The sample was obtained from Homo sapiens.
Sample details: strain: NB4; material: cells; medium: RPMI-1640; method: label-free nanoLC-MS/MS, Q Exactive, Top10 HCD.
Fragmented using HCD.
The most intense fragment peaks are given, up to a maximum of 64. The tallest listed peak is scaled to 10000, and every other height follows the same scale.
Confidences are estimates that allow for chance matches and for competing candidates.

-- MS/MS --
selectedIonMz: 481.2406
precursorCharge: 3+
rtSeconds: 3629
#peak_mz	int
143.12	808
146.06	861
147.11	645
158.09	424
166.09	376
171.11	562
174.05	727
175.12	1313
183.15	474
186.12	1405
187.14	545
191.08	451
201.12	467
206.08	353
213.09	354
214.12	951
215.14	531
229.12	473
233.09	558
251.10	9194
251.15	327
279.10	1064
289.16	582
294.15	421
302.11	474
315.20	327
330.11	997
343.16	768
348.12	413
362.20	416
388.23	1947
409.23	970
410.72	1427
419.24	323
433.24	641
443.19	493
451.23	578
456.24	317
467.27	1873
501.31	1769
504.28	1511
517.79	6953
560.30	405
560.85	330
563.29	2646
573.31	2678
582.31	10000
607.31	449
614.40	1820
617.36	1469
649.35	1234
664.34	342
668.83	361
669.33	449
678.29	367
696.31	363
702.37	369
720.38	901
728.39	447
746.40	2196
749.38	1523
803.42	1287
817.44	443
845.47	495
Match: DYETLTRPFSGR
Probability correct: 99%
Other candidates: nothing close
Elemental formula: C63H96N18O21
Monoisotopic mass: 1440.6997 Da
Precursor mass error: +0.2 ppm
Intensity explained: 53%
Backbone bonds with an ion: 6 of 11
Neutral mass: 1440.700 Da
Residues whose order the peaks leave open: D1-Y2, T6-R7, P8-G11
Identified fragments:
m/z 175.12: y1
m/z 563.29: y5
m/z 410.72: y7 2+
m/z 467.27: y8 2+
m/z 517.79: y9 2+
m/z 582.31: y10 2+
m/z 279.10: b2
m/z 158.09: y1-NH3
m/z 702.37: y6-NH3
m/z 803.42: y7-NH3
m/z 573.31: y10-H2O 2+
m/z 251.10: a2
m/z 187.14: internal TL-CO
m/z 215.14: internal TL